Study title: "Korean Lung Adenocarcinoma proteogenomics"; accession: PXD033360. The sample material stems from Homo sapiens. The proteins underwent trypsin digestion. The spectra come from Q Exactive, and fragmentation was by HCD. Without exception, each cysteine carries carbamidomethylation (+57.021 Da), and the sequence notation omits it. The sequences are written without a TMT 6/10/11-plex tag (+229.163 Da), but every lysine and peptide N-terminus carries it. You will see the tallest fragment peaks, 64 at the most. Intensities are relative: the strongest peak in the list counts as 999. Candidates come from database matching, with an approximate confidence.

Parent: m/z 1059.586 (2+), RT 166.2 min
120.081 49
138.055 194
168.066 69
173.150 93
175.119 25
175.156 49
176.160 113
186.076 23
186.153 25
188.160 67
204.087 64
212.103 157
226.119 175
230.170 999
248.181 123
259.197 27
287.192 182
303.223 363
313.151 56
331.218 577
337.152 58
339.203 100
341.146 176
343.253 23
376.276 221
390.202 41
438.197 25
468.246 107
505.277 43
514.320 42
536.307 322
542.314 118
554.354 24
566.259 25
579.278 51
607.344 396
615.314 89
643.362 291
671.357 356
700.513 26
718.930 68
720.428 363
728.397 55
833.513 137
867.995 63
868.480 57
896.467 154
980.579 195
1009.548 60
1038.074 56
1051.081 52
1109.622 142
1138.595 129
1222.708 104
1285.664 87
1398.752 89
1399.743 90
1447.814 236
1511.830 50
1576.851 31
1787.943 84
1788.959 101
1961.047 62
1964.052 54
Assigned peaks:
  376.28 y1 +K
  536.31 y2 +C
  607.34 y3 +A
  720.43 y4 +L
  833.51 y5 +I
  980.58 y6 +F
  1109.62 y7 +E
  1222.71 y8 +L
  1447.81 y10 +PQ
  1576.85 y11 +E
  1787.94 y13 +PN
  331.22 b1 +T
  542.31 b3 +PN
  671.36 b4 +E
  896.47 b6 +PQ
  1009.55 b7 +L
  1138.60 b8 +E
  1285.66 b9 +F
  1398.75 b10 +I
  1511.83 b11 +L
  303.22 a1
  514.32 a3
  643.36 a4
  1051.08 precursor-NH3^2
  212.10 internal PN
  226.12 internal PQ
  339.20 internal PQL
  341.15 internal PNE
  390.20 internal LEF
  438.20 internal PNEP
  468.25 internal EPQL
  566.26 internal PNEPQ
  615.31 internal PQLEF
  728.40 internal PQLEFI
  120.08 immonium F
  230.17 tag ion
  1788.96 y13 isotope
Interpretation: TPNEPQLEFILACK, 99%
PTMs: only the fixed ones; Molecular formula: C90[13C]8H158N20[15N]2O27S; Theoretical neutral mass: 2117.1597 Da; Share of listed intensity explained: 79%; Backbone bonds with an ion: 11 of 13; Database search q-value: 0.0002; Organism: Homo sapiens; Precursor neutral mass: 2117.157 Da; Order not shown by the fragments: P2-N3, P5-Q6